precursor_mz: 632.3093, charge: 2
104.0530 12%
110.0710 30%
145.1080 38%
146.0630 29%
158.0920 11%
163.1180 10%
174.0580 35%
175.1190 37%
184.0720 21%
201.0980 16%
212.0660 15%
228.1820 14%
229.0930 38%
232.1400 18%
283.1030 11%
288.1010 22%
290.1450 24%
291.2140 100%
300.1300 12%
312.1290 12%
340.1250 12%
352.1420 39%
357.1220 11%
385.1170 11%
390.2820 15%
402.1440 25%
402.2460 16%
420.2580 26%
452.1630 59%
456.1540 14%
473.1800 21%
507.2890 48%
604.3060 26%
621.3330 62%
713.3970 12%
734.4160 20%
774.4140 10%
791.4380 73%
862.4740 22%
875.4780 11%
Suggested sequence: [Acetyl]-MNNAGLNSEK[iTRAQ4plex] 99%
PTMs: acetylation on the N-terminus and an iTRAQ 4-plex tag on K10
Formula: C48[13C]3H86N15[15N]O19S
Explained intensity: 65%
Cleavages seen: 9 of 9
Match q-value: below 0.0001
Organism: Mus musculus
Neutral mass: 1262.604 Da
Labelled peaks: 291.2140 -> y1, 420.2580 -> y2, 507.2890 -> y3, 621.3330 -> y4, 734.4160 -> y5, 791.4380 -> y6, 862.4740 -> y7, 174.0580 -> b1, 288.1010 -> b2, 402.1440 -> b3, 473.1800 -> b4, 402.2460 -> y2-H2O, 604.3060 -> y4-NH3, 774.4140 -> y6-NH3, 385.1170 -> b3-NH3, 456.1540 -> b4-NH3, 146.0630 -> a1, 201.0980 -> internal NN-CO, 229.0930 -> internal NN, 300.1300 -> internal NNA, 104.0530 -> M immonium, 145.1080 -> whole tag

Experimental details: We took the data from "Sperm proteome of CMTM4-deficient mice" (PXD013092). The sample was obtained from Mus musculus. Sample conditions: material: sperm; itraq mix: Cmtm4 knockout and wild type. Enzyme: trypsin. Acquired on Q Exactive.